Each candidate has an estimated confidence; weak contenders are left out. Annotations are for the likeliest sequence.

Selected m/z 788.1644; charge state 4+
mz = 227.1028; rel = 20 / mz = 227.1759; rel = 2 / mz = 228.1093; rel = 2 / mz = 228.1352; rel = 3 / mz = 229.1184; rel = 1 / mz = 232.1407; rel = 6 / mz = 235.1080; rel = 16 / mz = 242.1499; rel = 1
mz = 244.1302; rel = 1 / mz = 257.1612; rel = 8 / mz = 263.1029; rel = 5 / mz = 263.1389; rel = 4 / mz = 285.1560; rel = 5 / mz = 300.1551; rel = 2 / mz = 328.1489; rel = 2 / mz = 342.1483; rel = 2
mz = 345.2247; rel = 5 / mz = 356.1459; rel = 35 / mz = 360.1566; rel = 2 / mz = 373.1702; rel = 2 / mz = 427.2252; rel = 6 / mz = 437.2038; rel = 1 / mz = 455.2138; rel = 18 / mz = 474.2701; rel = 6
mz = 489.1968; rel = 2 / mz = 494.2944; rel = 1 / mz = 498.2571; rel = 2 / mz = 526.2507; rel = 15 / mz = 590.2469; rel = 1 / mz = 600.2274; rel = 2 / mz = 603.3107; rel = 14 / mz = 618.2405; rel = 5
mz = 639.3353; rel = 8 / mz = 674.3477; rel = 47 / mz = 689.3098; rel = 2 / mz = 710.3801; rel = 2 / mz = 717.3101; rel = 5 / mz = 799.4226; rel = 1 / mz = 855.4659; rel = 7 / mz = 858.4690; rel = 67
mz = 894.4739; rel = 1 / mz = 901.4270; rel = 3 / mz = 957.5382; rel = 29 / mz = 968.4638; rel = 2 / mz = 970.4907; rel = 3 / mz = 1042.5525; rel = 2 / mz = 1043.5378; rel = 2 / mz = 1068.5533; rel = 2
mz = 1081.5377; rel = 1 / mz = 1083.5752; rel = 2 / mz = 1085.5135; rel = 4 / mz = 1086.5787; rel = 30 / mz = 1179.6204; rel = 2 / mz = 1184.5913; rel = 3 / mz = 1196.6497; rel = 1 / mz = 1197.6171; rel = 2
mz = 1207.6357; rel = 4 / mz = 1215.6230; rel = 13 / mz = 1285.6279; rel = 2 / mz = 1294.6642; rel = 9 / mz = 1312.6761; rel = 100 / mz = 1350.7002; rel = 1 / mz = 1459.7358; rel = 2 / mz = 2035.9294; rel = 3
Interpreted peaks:
| m/z | ion |
|---|---|
| 494.2944 | y4 |
| 855.4659 | y7 |
| 970.4907 | y8 |
| 1085.5135 | y9 |
| 1184.5913 | y10 |
| 1285.6279 | y11 |
| 285.1560 | b2 |
| 1083.5752 | b9 |
| 1196.6497 | b10 |
| 1179.6204 | b10-NH3 |
| 257.1612 | a2 |
Best hit: [Carbamidomethyl]-NIILEEGKEILVGDVGQTVDDPYTTFVK [outside chance]

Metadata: The sample was sourced from Mus musculus. Sample details: strain: NOD; material: pancreatic islets. Proteolysis: trypsin. Measured on timsTOF. Multiply charged fragments may be listed at their singly charged m/z, since the data were charge-deconvoluted.